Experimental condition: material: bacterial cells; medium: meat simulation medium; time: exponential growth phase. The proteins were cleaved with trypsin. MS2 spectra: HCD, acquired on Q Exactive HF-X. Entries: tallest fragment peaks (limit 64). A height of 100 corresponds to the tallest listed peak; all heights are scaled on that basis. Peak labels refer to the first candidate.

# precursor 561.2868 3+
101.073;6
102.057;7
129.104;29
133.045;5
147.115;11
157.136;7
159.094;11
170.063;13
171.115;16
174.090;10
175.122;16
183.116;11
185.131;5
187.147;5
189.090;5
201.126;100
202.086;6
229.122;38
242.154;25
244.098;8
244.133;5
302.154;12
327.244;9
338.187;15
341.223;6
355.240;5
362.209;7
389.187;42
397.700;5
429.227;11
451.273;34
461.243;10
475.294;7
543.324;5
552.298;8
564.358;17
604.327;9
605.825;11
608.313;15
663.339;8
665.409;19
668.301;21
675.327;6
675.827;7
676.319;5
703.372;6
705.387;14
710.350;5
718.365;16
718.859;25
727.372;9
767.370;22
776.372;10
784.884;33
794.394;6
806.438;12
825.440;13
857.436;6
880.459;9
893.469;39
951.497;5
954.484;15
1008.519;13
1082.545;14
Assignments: 201.13 is a2 | 229.12 is b2 | 451.27 is y3 | 784.88 is y12++ | 718.86 is y11-NH3++ | 665.41 is y5 | 564.36 is y4 | 175.12 is y1 | 718.37 is y11-H2O++ | 338.19 is y2 | 954.48 is y7 | 1082.55 is y8 | 825.44 is y6 | 605.83 is y9++ | 776.37 is y12-NH3++ | 727.37 is y11++ | 663.34 is y10++ | 244.10 is internal DQ | 102.06 is immonium E | 101.07 is immonium Q | 244.13 is internal DK | 133.05 is immonium C(cam)
Match: IDQDKQEC[+57.0215]TIIYR (prob. 99%)
Calculated mass: 1680.8141 Da | Bonds covered: 12 of 12 | Protein match: Dihydroorotate dehydrogenase B (NAD(+)), electron transfer subunit (pyrK, A0A1D2LXU4) | Residues: 57-69 | Taxon: Brochothrix thermosphacta | Precursor neutral mass: 1680.839 Da
Probably mixed in: IGALVSM[+15.9949]ETGK (2+, m/z 561.31): 147.12 is y1 | 171.12 is b2 | 242.15 is b3 | 355.24 is b4 | 668.30 is y6 | 767.37 is y7 | 880.46 is y8 | 951.50 is y9 | 1008.52 is y10